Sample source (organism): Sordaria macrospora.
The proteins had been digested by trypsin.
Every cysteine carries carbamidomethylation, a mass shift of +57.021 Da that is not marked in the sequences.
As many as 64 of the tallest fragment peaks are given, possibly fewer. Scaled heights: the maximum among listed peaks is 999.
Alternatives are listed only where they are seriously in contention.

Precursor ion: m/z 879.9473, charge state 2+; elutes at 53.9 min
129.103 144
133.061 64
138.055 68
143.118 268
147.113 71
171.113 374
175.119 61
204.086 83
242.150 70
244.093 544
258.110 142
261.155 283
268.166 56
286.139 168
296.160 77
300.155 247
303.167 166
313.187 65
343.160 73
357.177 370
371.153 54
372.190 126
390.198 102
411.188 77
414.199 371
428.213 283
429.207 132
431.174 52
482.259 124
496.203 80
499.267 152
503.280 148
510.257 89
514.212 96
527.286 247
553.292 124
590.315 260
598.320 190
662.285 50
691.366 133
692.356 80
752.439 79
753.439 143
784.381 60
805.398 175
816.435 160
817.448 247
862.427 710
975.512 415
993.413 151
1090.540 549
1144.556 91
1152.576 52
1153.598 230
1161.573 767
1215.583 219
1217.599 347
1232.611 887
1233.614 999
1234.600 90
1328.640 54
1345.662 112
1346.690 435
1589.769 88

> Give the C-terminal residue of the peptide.
Lysine, K.

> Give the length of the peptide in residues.
Residues: 17.

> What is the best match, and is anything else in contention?
#1 AVDQLAADLGNTSLENK	99%

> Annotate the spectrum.
y1: 147.11
y2: 261.16
y3: 390.20
y4: 503.28
y5: 590.32
y6: 691.37
y7: 805.40
y8: 862.43
y9: 975.51
y10: 1090.54
y11: 1161.57
y12: 1232.61
b2: 171.11
b3: 286.14
b4: 414.20
b5: 527.29
b6: 598.32
b8: 784.38
y1-H2O: 129.10
y3-H2O: 372.19
y11-NH3: 1144.56
y12-NH3: 1215.58
b5-NH3: 510.26
a2: 143.12
internal QL: 242.15
internal DQ: 244.09
internal AAD: 258.11
internal ADL: 300.16
internal QLA: 313.19
internal VDQ: 343.16
internal DQL: 357.18
internal DQLA: 428.21
y12 13C: 1233.61

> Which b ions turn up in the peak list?
b2, b3, b4, b5, b6 and b8.

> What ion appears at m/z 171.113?
mz=171.113; ion=b2; description=the first 2 residues (AV), charge 1+

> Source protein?
Polyadenylate-binding protein (SMACR_03445, A0A8S8ZXM2), residues 8 to 24.

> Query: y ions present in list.
y1, y2, y3, y4, y5, y6, y7, y8, y9, y10, y11 and y12.